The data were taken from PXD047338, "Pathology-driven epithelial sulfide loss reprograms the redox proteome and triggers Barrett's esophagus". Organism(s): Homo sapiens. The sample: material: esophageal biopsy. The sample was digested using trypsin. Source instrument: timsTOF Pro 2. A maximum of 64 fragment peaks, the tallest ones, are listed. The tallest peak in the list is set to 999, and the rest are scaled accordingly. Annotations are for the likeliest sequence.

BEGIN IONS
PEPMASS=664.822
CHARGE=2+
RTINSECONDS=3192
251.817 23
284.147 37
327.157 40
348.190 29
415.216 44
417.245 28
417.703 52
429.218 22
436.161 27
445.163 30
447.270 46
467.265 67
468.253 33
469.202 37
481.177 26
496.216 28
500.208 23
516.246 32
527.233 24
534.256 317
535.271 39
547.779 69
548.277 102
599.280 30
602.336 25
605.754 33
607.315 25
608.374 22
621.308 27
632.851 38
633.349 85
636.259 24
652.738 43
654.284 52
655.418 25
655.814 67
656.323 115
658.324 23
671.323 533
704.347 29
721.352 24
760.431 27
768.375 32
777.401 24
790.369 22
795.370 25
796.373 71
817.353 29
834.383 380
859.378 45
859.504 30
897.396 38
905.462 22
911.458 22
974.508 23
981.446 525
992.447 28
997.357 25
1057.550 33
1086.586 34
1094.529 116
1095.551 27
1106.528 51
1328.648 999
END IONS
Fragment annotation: 534.256 is y5, 671.323 is y6, 834.383 is y7, 417.703 is y7(2+), 981.446 is y8, 1094.529 is y9, 547.779 is y9(2+), 621.308 is y10(2+), 348.190 is b3, 658.324 is b5, 795.370 is b6, 429.218 is y4-H2O, 516.246 is y5-H2O, 654.284 is y6-NH3, 327.157 is y6-H2O(2+), 817.353 is y7-NH3, 992.447 is b8-H2O, 655.814 is p-H2O(2+)
Rank 1: SFLFYHSQSGR (99%)
Modifications: none
Formula: C61H85N17O17
Monoisotopic mass: 1327.6309 Da
Intensity explained: 47%
Source protein: Interleukin-36 alpha (IL36A, Q9UHA7)
Neutral mass: 1327.629 Da
Order not shown by the fragments: S7-R11